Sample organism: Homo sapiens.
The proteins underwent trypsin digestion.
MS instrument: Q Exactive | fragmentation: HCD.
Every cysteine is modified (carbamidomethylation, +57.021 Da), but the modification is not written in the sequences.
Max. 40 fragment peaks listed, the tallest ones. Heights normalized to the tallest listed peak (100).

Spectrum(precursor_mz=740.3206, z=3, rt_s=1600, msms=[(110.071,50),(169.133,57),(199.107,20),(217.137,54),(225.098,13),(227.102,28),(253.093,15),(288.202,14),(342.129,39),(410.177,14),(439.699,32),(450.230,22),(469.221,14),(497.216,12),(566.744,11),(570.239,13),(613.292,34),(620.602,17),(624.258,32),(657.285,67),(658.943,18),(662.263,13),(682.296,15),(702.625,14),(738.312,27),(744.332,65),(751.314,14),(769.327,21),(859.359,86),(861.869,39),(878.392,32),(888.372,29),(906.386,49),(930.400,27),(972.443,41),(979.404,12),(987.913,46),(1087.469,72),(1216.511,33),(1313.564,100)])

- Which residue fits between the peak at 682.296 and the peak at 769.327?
  Gap: 87.031 | Match: serine (S) | Residue mass: 87.032

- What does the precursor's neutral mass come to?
  A neutral mass of 2217.940 Da follows from (m/z − 1.00728) × 3.

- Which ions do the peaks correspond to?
  450.230: y4; 613.292: y5; 744.332: y6; 859.359: y7; 972.443: y8; 1087.469: y9; 1216.511: y10; 1313.564: y11; 657.285: y11²⁺; 861.869: y15²⁺; 930.400: y16²⁺; 620.602: y16³⁺; 987.913: y17²⁺; 658.943: y17³⁺; 702.625: y18³⁺; 497.216: b4; 682.296: b6; 769.327: b7; 906.386: b8; 566.744: b10²⁺; 624.258: b11²⁺; 738.312: b13²⁺; 979.404: b17²⁺; 751.314: b7-H2O; 888.372: b8-H2O; 217.137: a2; 469.221: a4; 878.392: a8; 199.107: internal PE-CO; 225.098: internal SH; 227.102: internal PE; 253.093: internal DH; 342.129: internal PED; 410.177: internal HGQS; 570.239: internal PEDID; 110.071: imm(H)

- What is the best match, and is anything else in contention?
  LMDHGQSHPEDIDMYSTRS
Chance of being right: 99%